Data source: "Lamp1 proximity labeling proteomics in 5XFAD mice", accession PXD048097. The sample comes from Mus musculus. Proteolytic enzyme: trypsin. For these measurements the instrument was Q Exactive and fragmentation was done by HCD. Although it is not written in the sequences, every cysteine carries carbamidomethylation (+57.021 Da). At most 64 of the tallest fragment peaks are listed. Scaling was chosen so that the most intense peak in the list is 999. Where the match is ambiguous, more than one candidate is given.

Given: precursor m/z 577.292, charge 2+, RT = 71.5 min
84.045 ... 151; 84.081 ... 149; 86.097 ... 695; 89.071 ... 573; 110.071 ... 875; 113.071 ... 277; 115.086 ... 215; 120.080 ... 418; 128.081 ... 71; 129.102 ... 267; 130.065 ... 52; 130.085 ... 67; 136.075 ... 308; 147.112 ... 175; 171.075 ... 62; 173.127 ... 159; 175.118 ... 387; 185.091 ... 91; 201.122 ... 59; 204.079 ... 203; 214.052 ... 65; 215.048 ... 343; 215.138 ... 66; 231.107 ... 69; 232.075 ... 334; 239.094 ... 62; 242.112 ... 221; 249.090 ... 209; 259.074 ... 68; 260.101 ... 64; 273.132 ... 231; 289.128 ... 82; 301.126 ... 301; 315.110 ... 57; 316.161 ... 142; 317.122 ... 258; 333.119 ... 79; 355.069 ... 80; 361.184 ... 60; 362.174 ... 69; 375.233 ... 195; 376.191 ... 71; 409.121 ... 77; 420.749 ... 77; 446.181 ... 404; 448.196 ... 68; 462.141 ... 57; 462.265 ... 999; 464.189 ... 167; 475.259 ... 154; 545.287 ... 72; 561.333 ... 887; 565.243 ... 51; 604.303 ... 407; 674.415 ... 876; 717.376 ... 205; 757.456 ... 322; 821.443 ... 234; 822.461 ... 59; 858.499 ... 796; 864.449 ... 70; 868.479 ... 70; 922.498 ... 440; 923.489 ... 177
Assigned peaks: y1 +R (175.118); y3 +SL (375.233); y4 +S (462.265); y5 +V (561.333); y6 +L (674.415); y7 +M(ox) (821.443); y8 +T (922.498); b2 +AC (232.075); b3 +T (333.119); y7-CH4SO (757.456); y8-CH4SO (858.499); b3-H2O (315.110); b4-H2O (462.141); a2 (204.079); prec-CH4SO(2+) (545.287); int TM(ox)L (362.174); int CTM(ox) (409.121); Imm-L/I (86.097)
Match: ACTM(ox)LVSSLR
Estimated confidence: confident, 99%
Molecular formula: C46H84N14O16S2
Explained intensity: 45%
Backbone bonds with an ion: 7 of 9
Termini: one end was not made by the enzyme